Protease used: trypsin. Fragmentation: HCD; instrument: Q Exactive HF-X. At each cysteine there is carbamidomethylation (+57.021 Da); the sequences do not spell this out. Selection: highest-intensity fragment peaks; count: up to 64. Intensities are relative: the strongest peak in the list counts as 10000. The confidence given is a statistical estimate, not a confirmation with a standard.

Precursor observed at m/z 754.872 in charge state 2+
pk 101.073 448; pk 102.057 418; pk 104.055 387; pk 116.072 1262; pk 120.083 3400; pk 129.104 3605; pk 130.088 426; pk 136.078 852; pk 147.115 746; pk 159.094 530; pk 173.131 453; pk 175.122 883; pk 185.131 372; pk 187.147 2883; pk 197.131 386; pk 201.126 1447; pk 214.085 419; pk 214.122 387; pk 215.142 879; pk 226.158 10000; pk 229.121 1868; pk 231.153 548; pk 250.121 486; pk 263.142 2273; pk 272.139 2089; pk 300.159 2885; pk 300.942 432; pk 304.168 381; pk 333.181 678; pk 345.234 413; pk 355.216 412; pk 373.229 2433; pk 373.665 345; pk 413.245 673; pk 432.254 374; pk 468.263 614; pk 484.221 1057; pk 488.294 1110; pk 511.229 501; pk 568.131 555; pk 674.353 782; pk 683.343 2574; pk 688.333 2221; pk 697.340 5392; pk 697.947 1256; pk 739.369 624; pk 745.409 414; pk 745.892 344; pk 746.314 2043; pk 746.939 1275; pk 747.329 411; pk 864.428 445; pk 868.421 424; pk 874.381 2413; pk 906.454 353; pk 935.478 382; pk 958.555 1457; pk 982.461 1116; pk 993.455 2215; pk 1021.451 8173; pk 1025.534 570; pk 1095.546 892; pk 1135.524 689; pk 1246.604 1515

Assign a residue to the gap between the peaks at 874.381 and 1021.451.
Subtraction gives 147.070, which matches the residue mass of phenylalanine (F) (147.068).

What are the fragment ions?
m/z 116.072: y1 +P
m/z 263.142: y2 +F
m/z 488.294: y4 +PK
m/z 272.139: b2 +RD
m/z 484.221: b4 +PD
m/z 746.314: b6 +FD
m/z 373.665: b6²⁺
m/z 874.381: b7 +Q
m/z 1021.451: b8 +F
m/z 511.229: b8²⁺
m/z 1246.604: b10 +PK
m/z 697.340: b11²⁺ +F
m/z 373.229: y3-H2O
m/z 688.333: b11-H2O²⁺
m/z 993.455: a8
m/z 101.073: imm. Q
m/z 120.083: imm. F

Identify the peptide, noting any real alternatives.
RDPDFDQFPKFP
Confidence: secure
Apparently also in the isolation window: DLALLNEGGYSVEK (2+, m/z 754.40): y1 147.115, b2 229.121, b3 300.159, b4 413.245, y7 739.369, y8 868.421, y9 982.461, y10 1095.546